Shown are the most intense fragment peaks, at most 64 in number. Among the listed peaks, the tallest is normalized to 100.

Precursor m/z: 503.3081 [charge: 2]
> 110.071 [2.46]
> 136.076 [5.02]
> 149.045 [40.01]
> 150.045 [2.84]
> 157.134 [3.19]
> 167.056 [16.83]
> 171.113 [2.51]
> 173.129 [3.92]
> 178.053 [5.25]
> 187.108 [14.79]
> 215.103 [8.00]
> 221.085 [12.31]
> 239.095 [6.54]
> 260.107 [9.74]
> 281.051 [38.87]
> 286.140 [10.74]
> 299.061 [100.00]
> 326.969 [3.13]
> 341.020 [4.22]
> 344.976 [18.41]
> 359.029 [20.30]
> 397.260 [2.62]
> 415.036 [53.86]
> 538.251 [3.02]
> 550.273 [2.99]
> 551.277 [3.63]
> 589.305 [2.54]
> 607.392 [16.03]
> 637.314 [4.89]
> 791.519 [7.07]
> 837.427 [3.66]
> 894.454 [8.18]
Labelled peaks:
mz,ion
607.392,y5
187.108,a2
286.140,b3
215.103,b2
791.519,y7
397.260,y3
110.071,imm. H
Candidates:
  DVAIPLHLK (0.35)
  something else (0.65)

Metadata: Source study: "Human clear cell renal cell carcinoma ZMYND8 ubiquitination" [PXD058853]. The origin of the sample is Homo sapiens. Digestion of the proteins employed trypsin. Acquisition instrument: LTQ Orbitrap Elite. Charge deconvolution was applied to those fragments whose charge was readable.